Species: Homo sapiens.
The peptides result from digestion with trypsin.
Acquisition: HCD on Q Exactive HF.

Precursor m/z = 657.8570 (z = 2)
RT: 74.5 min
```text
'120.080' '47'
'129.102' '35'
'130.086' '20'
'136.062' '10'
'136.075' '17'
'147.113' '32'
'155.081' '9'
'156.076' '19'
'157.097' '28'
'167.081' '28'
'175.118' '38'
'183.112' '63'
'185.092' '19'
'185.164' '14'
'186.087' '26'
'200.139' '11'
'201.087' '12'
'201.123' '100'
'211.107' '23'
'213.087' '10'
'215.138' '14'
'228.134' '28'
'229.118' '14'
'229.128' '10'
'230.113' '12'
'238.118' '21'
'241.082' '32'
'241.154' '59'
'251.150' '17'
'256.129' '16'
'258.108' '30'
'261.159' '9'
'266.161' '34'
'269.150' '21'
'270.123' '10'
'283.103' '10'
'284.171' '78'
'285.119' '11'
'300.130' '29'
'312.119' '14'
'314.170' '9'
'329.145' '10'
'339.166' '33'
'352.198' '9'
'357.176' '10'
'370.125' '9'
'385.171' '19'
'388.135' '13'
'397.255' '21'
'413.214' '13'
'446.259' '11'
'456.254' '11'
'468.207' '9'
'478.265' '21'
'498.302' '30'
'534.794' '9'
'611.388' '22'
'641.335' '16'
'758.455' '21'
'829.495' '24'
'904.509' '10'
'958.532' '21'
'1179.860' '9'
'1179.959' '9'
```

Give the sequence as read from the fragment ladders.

The uncharged mass of the precursor at m/z 657.8570 (2+) is 1313.699 Da.

From the C-terminus, the y series, with water plus one proton (19.018) as its origin:
y1 147.113: +128.095 = K
y2 284.171: +137.058 = H
y3 397.255: +113.084 = L/I
y4 498.302: +101.047 = T
y5 611.388: +113.086 = L/I
y6 758.455: +147.067 = F
y7 829.495: +71.040 = A
y8 958.532: +129.037 = E
Between the last y ion and the whole peptide (MH+): 356.17 = a gap, not read here

b ions read from the N-terminal end; the starting point is a proton (1.007):
b2 229.118: +228.111 = a gap that could be D + L/I, or E + V, or M + P
b3 357.176: +128.058 = Q

Partial sequence: [228.111 Da]QEAFLTLHK. Leu and Ile weigh the same, so both are written L.

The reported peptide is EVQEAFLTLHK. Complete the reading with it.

228.111 = EV (calculated 228.111)
Calculated mass 1313.698 Da; observed 1313.699 Da.

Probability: 99%
Assignments: immonium F at 120.080 | y1-H2O at 129.102 | y1-NH3 at 130.086 | y1 at 147.113 | a2 at 201.123 | b2-H2O at 211.107 | b2 at 229.118 | y2-H2O at 266.161 | y2 at 284.171 | int. QEA at 329.145 | b3-H2O at 339.166 | int. TLH at 352.198 | b3 at 357.176 | y3 at 397.255 | b4-H2O at 468.207 | y4 at 498.302 | y9-H2O 2+ at 534.794 | y5 at 611.388 | y6 at 758.455 | y7 at 829.495 | y8 at 958.532